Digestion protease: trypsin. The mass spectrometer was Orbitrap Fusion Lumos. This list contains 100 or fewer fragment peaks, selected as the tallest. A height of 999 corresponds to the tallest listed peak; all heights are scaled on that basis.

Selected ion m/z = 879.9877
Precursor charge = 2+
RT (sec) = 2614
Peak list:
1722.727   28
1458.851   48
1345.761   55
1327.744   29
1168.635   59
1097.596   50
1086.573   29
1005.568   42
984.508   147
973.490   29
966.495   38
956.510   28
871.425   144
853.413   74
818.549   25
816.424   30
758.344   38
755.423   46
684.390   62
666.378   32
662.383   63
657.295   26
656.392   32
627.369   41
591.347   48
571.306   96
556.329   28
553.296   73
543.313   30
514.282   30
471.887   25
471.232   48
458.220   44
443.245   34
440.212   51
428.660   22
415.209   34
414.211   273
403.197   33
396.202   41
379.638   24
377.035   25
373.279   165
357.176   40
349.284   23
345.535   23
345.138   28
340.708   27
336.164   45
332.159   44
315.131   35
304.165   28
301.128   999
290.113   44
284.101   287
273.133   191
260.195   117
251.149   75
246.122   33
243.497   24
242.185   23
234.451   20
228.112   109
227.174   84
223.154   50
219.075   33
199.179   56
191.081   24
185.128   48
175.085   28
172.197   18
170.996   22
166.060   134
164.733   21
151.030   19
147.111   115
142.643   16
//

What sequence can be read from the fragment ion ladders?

Precursor m/z 879.9877 at 2+ works out to 1757.961 Da neutral mass.

From a start of water plus a proton (19.018), the y ions read from the C-terminal end:
y1 147.111: +128.093 = K
y2 260.195: +113.084 = L/I
y3 373.279: +113.084 = L/I
y? 591.347: +218.068 = possibly A + M(+15.99), or M + S
y? 662.383: +71.036 = A
y? 1345.761: +683.378 = an unassigned stretch
y? 1458.851: +113.090 = L/I
Beyond the last y ion, up to the whole peptide (MH+): 300.12 = possibly H + Y, or N + W

We read the b series from the N-terminus, starting from a proton (1.007):
b2 301.128: +300.121 = possibly H + Y, or N + W
b3 414.211: +113.083 = L/I
b4 471.232: +57.021 = G
b? 657.295: +186.063 = possibly W, or A + D, or E + G
b? 758.344: +101.049 = T
b? 871.425: +113.081 = L/I
b? 984.508: +113.083 = L/I
b? 1097.596: +113.088 = L/I
b? 1168.635: +71.039 = A

So far the sequence reads <300.121>LG<186.063>TLLLA<218.068>LLK, with masses in place of the unread parts. Mass does not tell L from I, so L stands for either.

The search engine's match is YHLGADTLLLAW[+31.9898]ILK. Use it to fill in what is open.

YH accounts for the 300.121 gap (calc. 300.122).
AD accounts for the 186.063 gap (calc. 186.064).
W[+31.9898] accounts for the 218.068 gap (calc. 218.069).
Peptide mass: 1757.972 Da (calculated).

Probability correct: 90%
Peak assignments: [(301.128, "b2"), (414.211, "b3"), (273.133, "a2"), (373.279, "y3"), (984.508, "b9"), (871.425, "b8"), (260.195, "y2"), (147.111, "y1"), (227.174, "internal-LL"), (251.149, "internal-HL"), (853.413, "b8-H2O"), (662.383, "y5"), (1168.635, "b11"), (199.179, "internal-LL-CO"), (1345.761, "y12"), (223.154, "internal-HL-CO"), (1097.596, "b10"), (185.128, "internal-LA"), (1458.851, "y13"), (471.232, "b4"), (591.347, "y4"), (290.113, "internal-AW[+31.9898]"), (332.159, "internal-W[+31.9898]I"), (396.202, "b3-H2O"), (357.176, "internal-LGAD"), (758.344, "b7"), (966.495, "b9-H2O"), (443.245, "internal-DTLL"), (403.197, "internal-LAW[+31.9898]"), (1327.744, "y12-H2O"), (345.138, "internal-GADT"), (956.510, "a9"), (304.165, "internal-W[+31.9898]I-CO"), (657.295, "b6"), (242.185, "y2-H2O")]